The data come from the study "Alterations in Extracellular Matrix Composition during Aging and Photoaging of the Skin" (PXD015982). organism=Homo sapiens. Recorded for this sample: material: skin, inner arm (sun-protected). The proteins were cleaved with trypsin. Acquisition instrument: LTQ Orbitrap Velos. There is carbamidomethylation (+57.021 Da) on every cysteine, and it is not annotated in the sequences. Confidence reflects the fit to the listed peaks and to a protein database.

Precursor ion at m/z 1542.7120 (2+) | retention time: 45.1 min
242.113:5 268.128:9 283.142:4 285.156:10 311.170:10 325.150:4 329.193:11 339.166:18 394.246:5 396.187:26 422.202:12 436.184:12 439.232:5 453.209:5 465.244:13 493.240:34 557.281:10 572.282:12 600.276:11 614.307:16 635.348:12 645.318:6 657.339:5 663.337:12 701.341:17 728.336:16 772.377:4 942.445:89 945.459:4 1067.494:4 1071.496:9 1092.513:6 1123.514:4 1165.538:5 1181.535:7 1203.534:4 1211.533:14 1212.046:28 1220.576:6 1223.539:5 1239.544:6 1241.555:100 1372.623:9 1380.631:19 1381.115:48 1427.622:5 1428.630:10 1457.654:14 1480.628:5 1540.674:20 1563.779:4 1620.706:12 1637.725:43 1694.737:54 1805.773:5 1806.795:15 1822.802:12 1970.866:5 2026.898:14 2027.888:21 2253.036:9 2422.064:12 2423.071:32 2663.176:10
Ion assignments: 329.19 y3, 557.28 y5, 614.31 y6, 701.34 y7, 772.38 y8, 942.45 y10, 1071.50 y11, 1241.56 y13, 1427.62 y15, 1540.67 y16, 1637.73 y17, 1694.74 y18, 1822.80 y19, 2026.90 y21, 2422.06 y25, 1211.53 y25++, 2663.18 y28, 1380.63 y29++, 1457.65 y31++, 663.34 b8, 1223.54 y13-H2O, 1620.71 y17-NH3, 1805.77 y19-NH3, 635.35 a8, 242.11 P(+15.99)GA internal, 268.13 GPP(+15.99) internal, 283.14 GPQ internal, 325.15 GPP(+15.99)G internal, 339.17 PP(+15.99)GA internal, 396.19 P(+15.99)GPQ internal, 422.20 PGPP(+15.99)G internal, 453.21 P(+15.99)GPQG internal, 493.24 PGPP(+15.99)GA internal, 600.28 P(+15.99)GPQGF internal, 2027.89 y21 iso1, 2423.07 y25 iso1
Top hit: GLPGPP(+15.99)GAP(+15.99)GPQGFQGPP(+15.99)GEP(+15.99)GEP(+15.99)GASGPMGPR (0.50); alternatively GLP(+15.99)GPPGAP(+15.99)GPQGFQGPP(+15.99)GEP(+15.99)GEP(+15.99)GASGPMGPR (0.15)
Precursor neutral mass: 3083.409 Da